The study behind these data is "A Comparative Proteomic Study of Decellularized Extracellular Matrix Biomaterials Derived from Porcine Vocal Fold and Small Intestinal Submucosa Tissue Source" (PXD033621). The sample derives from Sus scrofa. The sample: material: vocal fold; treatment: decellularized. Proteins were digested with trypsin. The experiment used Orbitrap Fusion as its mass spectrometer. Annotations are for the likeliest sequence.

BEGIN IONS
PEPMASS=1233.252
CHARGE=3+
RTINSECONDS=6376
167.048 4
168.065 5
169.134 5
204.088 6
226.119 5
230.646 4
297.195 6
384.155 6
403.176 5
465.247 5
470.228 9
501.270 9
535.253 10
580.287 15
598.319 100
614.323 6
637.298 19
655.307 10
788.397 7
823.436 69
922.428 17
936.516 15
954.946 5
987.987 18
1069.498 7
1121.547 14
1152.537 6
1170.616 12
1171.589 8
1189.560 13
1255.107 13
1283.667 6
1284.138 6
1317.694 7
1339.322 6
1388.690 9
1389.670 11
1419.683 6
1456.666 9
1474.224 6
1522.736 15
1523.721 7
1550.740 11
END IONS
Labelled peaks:
internal-PQ 226.119
b5-H2O 384.155
y4 501.270
internal-PP[+15.9949]GP[+15.9949]PG 535.253
y5 598.319
b8-H2O 637.298
b8 655.307
y7 823.436
b11 922.428
y8 936.516
y18++ 987.987
y21++ 1121.547
y10 1170.616
b14 1189.560
y24++ 1255.107
y11 1317.694
b17 1456.666
y31++ 1550.740
Candidate sequences:
1) TGDAGPVGPP[+15.9949]GP[+15.9949]PGP[+15.9949]PGP[+15.9949]PGPPSGGFDFSFLPQPPQEK (confidence 10%)
2) TGDAGPVGP[+15.9949]PGPP[+15.9949]GP[+15.9949]PGP[+15.9949]PGPPSGGFDFSFLPQPPQEK (confidence 10%)
3) TGDAGPVGP[+15.9949]PGP[+15.9949]PGPP[+15.9949]GP[+15.9949]PGPPSGGFDFSFLPQPPQEK (confidence 10%)
4) TGDAGPVGP[+15.9949]PGP[+15.9949]PGP[+15.9949]PGPP[+15.9949]GPPSGGFDFSFLPQPPQEK (confidence 10%)